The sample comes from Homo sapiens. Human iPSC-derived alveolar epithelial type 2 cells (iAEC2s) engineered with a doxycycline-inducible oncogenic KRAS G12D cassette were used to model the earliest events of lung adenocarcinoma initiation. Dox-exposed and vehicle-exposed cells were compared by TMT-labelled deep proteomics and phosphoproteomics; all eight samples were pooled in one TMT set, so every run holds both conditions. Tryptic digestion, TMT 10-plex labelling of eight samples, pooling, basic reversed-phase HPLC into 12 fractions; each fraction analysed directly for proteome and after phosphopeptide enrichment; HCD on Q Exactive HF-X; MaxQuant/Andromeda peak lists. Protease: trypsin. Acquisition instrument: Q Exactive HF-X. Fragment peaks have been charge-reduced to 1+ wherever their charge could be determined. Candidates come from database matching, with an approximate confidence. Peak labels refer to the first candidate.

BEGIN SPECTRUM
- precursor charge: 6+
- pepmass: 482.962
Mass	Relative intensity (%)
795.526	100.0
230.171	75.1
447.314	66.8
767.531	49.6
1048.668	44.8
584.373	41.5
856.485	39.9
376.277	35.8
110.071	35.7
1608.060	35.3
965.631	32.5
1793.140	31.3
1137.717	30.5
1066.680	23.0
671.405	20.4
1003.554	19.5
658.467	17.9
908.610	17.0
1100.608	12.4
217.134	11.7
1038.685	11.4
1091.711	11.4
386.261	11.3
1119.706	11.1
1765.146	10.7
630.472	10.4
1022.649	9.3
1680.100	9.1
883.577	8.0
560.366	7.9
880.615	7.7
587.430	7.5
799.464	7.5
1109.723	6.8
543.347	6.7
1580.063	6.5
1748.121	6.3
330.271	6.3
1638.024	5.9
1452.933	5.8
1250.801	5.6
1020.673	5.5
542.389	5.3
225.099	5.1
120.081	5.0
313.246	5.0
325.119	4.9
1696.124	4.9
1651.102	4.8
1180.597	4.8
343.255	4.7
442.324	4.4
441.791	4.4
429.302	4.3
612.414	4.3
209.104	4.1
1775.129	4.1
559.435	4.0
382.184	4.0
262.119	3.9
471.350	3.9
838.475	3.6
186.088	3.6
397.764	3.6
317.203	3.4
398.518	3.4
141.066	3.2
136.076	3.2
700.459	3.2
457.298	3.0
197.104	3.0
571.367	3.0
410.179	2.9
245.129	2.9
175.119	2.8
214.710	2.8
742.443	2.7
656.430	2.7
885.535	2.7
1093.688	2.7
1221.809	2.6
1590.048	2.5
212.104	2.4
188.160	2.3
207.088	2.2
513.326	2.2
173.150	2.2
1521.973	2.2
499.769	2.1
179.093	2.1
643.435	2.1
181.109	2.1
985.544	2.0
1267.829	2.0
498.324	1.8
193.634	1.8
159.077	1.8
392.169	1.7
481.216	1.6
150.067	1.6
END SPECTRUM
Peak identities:
- y1, 376.277
- y2, 447.314
- y3, 584.373
- y4, 671.405
- y5, 742.443
- y6, 799.464
- y7, 856.485
- y8, 1003.554
- y9, 1100.608
- b1, 587.430
- b2, 658.467
- b3, 795.526
- b4, 908.610
- b5, 965.631
- b6, 1066.680
- b7, 1137.717
- b8, 1250.801
- b9, 1608.060
- b10+++, 560.366
- b11, 1793.140
- y2-H2O, 429.302
- y7-H2O, 838.475
- y8-H2O, 985.544
- b6-H2O, 1048.668
- b7-H2O, 1119.706
- b9-H2O, 1590.048
- b11-H2O, 1775.129
- a1, 559.435
- a2, 630.472
- a3, 767.531
- a4, 880.615
- a6, 1038.685
- a7, 1109.723
- a9, 1580.063
- a11, 1765.146
- int. GT-H2O, 141.066
- int. GT, 159.077
- int. AH-CO, 181.109
- int. AN, 186.088
- int. SH-CO, 197.104
- int. SH-H2O, 207.088
- int. AH, 209.104
- int. NP, 212.104
- int. PF-CO, 217.134
- int. SH, 225.099
- int. PF, 245.129
- int. FGG, 262.119
- int. LK(+229.16), 471.350
- int. ALK(+229.16), 542.389
- int. K(+229.16)AN, 543.347
- int. TALK(+229.16), 643.435
- int. LK(+229.16)AN, 656.430
- imm(H), 110.071
- imm(F), 120.081
- tag ion, 230.171
Hits:
1. (+229.16)-K(+229.16)AHLGTALK(+229.16)ANPFGGASHAK(+229.16) (almost certain, 99%)
Modifications: a TMT 6/10/11-plex tag on the N-terminus, a TMT 6/10/11-plex tag on K1, a TMT 6/10/11-plex tag on K9 and a TMT 6/10/11-plex tag on K20 | Matched intensity: 83% | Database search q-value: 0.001 | Source protein: Small ribosomal subunit protein uS12 (RPS23, P62266) | Species: Homo sapiens | Precursor neutral mass: 2891.728 Da | Order not fixed by the main ion series: none